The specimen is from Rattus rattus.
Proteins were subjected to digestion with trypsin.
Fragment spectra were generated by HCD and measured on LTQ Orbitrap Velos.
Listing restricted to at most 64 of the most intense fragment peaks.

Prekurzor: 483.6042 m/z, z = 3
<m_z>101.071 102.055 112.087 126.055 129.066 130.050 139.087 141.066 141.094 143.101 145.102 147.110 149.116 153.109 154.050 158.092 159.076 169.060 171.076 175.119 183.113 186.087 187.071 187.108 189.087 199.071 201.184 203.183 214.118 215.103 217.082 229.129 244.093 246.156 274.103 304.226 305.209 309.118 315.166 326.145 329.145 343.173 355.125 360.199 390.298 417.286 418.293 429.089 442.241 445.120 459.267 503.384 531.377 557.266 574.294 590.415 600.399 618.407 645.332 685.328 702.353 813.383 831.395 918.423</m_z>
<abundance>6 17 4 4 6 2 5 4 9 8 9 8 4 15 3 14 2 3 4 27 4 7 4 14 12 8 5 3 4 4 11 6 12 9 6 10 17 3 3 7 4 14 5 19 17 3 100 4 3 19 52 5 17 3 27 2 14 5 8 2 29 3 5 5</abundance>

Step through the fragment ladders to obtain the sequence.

Precursor (3+) at m/z 483.6042: neutral mass 1447.791 Da.

The y-ion series, read from the C-terminus, with a start of 19.018 (water plus a proton):
y1 175.119: +156.101 = R
y2 246.156: +71.037 = A
y3 360.199: +114.043 = N
y4 459.267: +99.068 = V
y5 574.294: +115.027 = D
y6 645.332: +71.038 = A
y7 702.353: +57.021 = G
y8 831.395: +129.042 = E
y9 918.423: +87.028 = S
Going from the last y ion to the whole peptide (MH+): 530.38 = maybe L/I + L/I, after taking off the terminal +304.21

b ions read from the N-terminal end; the starting point is a proton (1.007):
b1 418.293: +417.286 = L/I with the terminal +304.21
b2 531.377: +113.084 = L/I
b3 618.407: +87.030 = S

Record: peptide (+304.21)-LLSEGADVNAR, matched; mass 1447.794 Da, calculated. Telling L from I takes more than these masses.

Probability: 0.99
Peak identities: y1 (175.119), y2 (246.156), y3 (360.199), y4 (459.267), y5 (574.294), y6 (645.332), y7 (702.353), y8 (831.395), y9 (918.423), b1 (418.293), b2 (531.377), b3 (618.407), y1-NH3 (158.092), y2-NH3 (229.129), y3-NH3 (343.173), y4-NH3 (442.241), y5-NH3 (557.266), y7-NH3 (685.328), y8-H2O (813.383), b3-H2O (600.399), a1 (390.298), a2 (503.384), a3 (590.415), internal GA-CO (101.071), internal GA (129.066), internal EG-CO (159.076), internal EG-H2O (169.060), internal NA (186.087), internal EG (187.071), internal DV-CO (187.108), internal SE-CO (189.087), internal SE-H2O (199.071), internal VN (214.118), internal DV (215.103), internal SE (217.082), internal GAD (244.093), internal SEG (274.103), internal DVN (329.145), Imm-E (102.055), Imm-R-NH3 (112.087), tag ion (305.209)